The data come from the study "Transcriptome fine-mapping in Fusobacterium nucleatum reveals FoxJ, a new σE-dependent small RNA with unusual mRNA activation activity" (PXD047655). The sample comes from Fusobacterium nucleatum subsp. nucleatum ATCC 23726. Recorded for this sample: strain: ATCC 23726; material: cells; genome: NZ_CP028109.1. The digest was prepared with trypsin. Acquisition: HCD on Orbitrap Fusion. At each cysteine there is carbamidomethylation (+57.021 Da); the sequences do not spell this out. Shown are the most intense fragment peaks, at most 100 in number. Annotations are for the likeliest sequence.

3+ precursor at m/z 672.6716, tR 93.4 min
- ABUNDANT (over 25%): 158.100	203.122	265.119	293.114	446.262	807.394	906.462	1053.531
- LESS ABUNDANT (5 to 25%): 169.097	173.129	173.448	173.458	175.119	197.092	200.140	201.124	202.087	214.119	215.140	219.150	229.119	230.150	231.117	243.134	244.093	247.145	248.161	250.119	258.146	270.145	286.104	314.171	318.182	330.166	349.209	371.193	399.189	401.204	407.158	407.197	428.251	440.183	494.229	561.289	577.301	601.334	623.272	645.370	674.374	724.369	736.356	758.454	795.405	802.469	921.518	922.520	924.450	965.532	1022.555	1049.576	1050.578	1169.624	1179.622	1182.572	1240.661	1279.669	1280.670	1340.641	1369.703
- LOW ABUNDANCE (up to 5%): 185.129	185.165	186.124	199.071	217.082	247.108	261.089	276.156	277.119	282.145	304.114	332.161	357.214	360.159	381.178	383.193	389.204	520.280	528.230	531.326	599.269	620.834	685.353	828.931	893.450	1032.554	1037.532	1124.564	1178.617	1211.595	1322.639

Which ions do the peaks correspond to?
248.161 is y2 +TK; 349.209 is y3 +T; 446.262 is y4 +P; 561.289 is y5 +D; 674.374 is y6 +L; 802.469 is y7 +K; 965.532 is y8 +Y; 1022.555 is y9 +G; 1169.624 is y10 +F; 1240.661 is y11 +A; 620.834 is y11++; 1369.703 is y12 +E; 685.353 is y12++; 828.931 is y15++ +SSL; 893.450 is y16++ +E; 231.117 is b2 +MV; 360.159 is b3 +E; 230.150 is y2-H2O; 428.251 is y4-H2O; 203.122 is a2; 332.161 is a3; 286.104 is int. ESS-H2O; 304.114 is int. ESS; 314.171 is int. LEA; 330.166 is int. SLE; 357.214 is int. KLD; 401.204 is int. SLEA; 520.280 is int. YKLD

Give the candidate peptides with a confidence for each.
MVESSLEAFGYKLDPTTK - 0.99
Apparently also in the isolation window: YEFVALESMEK [z=2] - 276.156 is y2; 293.114 is b2; 407.197 is y3; 440.183 is b3; 494.229 is y4; 623.272 is y5; 736.356 is y6; 807.394 is y7; 906.462 is y8; 1053.531 is y9; 1182.572 is y10